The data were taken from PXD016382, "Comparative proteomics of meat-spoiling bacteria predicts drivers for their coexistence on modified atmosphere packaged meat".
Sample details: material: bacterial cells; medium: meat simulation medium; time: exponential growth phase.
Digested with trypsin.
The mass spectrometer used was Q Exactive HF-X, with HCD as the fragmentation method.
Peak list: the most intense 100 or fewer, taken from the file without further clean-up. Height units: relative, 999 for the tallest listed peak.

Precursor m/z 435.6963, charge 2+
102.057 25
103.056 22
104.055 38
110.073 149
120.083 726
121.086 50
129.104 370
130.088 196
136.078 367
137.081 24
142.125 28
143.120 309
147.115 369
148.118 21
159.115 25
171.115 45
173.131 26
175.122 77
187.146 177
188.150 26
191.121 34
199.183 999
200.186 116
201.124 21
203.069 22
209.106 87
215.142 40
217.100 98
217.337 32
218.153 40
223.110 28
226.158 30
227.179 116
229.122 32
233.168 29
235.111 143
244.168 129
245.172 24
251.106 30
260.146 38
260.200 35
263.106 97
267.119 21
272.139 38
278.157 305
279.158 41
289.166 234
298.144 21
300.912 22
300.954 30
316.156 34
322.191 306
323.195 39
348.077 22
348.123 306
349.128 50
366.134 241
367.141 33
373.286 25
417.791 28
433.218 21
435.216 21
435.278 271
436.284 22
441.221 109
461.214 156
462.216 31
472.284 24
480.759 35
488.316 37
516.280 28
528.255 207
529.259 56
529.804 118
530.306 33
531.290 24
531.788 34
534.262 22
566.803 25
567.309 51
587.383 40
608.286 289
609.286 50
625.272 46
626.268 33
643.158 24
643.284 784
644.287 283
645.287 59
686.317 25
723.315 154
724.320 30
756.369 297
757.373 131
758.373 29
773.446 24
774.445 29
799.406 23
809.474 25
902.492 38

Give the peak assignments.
{"175.122": "y1 +R", "289.166": "y2 +N", "461.214": "y4 +GD", "608.286": "y5 +F", "723.315": "y6 +D", "263.106": "b2 +FD", "272.139": "y2-NH3", "235.111": "a2", "120.083": "F immonium", "121.086": "F immonium iso1", "462.216": "y4 iso1", "609.286": "y5 iso1", "724.320": "y6 iso1"}

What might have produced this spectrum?
FDFGDNR
Match probability: 0.99

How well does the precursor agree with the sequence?
The mass error is +12.9 ppm, as the calculated m/z is 435.6907.

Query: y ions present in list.
y1, y2, y4, y5 and y6.

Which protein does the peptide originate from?
UPF0297 protein CKN69_11375 (CKN69_11375, A0A2R8A0Z0, Carnobacterium divergens), residues 10 to 16.